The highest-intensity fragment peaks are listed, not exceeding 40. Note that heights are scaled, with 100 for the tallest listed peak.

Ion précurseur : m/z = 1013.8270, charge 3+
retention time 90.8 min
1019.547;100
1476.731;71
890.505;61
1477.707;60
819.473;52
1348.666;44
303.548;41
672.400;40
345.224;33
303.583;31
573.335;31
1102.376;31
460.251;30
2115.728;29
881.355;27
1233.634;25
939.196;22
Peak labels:
ion	m/z
y3	345.224
y4	460.251
y5	573.335
y6	672.400
y7	819.473
y8	890.505
y9	1019.547
y11	1233.634
y12	1348.666
y14	1476.731
Best hit: EISFDTMQQELQIGADDVEAFVIDAVR
Posterior probability: 90%
Elemental formula: C132H207N33O47S | Intensity explained: 67% | Bonds covered: 10 of 26 | Taxon: Bos taurus | Residues whose order the peaks leave open: E1-I13, G14-A15, D17-V18, A25-R27

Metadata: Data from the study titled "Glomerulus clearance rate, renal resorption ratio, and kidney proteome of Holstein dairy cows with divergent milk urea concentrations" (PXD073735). This sample is of Bos taurus origin. Conditions of this sample: strain: German Holstein; material: kidney cortex and medulla; medium: total mixed ration, 15% crude protein. Digestion protease: trypsin. MS/MS acquired on Q Exactive HF.